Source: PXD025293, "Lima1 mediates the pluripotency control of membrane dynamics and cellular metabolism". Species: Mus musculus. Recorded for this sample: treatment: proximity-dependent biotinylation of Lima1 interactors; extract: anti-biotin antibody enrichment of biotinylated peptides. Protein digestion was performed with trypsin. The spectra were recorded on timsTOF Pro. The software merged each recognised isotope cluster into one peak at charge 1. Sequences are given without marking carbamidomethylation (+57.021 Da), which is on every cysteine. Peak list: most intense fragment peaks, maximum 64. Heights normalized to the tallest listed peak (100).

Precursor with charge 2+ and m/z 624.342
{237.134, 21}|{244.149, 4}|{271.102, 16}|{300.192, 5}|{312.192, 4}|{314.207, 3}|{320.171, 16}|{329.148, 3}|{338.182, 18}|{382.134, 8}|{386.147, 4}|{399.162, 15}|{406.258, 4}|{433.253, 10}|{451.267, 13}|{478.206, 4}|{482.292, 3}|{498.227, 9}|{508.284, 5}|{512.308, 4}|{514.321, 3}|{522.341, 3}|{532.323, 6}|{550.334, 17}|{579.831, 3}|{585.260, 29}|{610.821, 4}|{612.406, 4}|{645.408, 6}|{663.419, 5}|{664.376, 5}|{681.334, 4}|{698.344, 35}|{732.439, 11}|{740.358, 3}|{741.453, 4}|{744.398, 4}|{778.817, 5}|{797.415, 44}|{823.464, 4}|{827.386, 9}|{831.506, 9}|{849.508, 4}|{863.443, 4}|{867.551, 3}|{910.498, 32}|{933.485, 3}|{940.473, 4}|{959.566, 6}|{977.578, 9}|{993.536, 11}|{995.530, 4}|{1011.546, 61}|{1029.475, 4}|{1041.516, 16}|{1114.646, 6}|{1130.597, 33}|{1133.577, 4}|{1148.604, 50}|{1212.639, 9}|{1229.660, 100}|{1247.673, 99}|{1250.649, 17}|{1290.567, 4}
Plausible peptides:
  VHTIVISVQHD, 0.99
PTMs: none | Molecular formula: C55H90N16O17 | Explained intensity: 70% | Bonds covered: 10 of 10 | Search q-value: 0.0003 | Protein match: S-adenosylmethionine synthase isoform type-2 (Mat2a, Q3THS6) | Protein's organism: Mus musculus | Observed mass: 1246.669 Da | Termini: one end was not made by the enzyme
Annotation:
mz,ion
237.134,b2
271.102,y2
300.192,internal VIS
314.207,internal TIV
320.171,b3-H2O
338.182,b3
382.134,y3-NH3
399.162,y3
433.253,b4-H2O
451.267,b4
498.227,y4
522.341,a5
532.323,b5-H2O
550.334,b5
585.260,y5
645.408,b6-H2O
663.419,b6
698.344,y6
732.439,b7-H2O
797.415,y7
831.506,b8-H2O
849.508,b8
910.498,y8
959.566,b9-H2O
977.578,b9
993.536,y9-H2O
1011.546,y9
1114.646,b10
1130.597,y10-H2O
1148.604,y10
1247.673,parent